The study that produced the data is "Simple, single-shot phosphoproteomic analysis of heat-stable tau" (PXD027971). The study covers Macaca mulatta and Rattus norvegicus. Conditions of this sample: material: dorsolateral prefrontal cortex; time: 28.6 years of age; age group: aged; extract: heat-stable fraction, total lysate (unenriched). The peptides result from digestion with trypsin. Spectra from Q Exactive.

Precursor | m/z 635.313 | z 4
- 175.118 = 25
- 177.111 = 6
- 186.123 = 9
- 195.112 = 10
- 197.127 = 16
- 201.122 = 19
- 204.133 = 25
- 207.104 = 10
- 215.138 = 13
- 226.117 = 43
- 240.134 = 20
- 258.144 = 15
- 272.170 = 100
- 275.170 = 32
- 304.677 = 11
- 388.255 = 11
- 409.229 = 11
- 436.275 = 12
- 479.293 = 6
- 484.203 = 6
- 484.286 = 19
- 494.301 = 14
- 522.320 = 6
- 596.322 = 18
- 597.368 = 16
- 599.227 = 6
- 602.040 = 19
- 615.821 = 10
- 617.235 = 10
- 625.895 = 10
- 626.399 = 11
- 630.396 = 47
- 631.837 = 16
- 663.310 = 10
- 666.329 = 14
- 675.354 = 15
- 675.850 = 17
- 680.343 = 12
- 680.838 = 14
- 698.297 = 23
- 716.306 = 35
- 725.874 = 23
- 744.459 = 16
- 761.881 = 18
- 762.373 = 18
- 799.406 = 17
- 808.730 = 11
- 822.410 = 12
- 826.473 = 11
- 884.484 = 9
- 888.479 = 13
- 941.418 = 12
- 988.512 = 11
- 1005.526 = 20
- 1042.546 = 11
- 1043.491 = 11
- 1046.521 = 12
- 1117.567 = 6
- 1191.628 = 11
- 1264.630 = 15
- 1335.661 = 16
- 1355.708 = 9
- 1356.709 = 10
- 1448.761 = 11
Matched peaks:
m/z 204.13: y2 +GK
m/z 275.17: y3 +A
m/z 388.26: y4 +I
m/z 744.46: y7 +DKL
m/z 1191.63: y11
m/z 596.32: y11^2
m/z 631.84: y12^2 +A
m/z 675.35: y13^2 +S
m/z 725.87: y14^2 +T
m/z 799.41: y15^2 +F
m/z 258.14: b2 +EK
m/z 617.24: b5 +EDD
m/z 716.31: b6 +V
m/z 941.42: b8 +PQ
m/z 186.12: y2-H2O
m/z 240.13: b2-H2O
m/z 484.20: b4-H2O
m/z 599.23: b5-H2O
m/z 698.30: b6-H2O
m/z 675.85: y13^2 isotope
What it could be:
1) EKEDDVPQFTSAGENFDKLIAGK | very high, 99%
Modified residues: none
Explained intensity: 32%
Order taken from the database: E1-K2, E3-D5, P7-Q8, G13-F16, D17-L19, G22-K23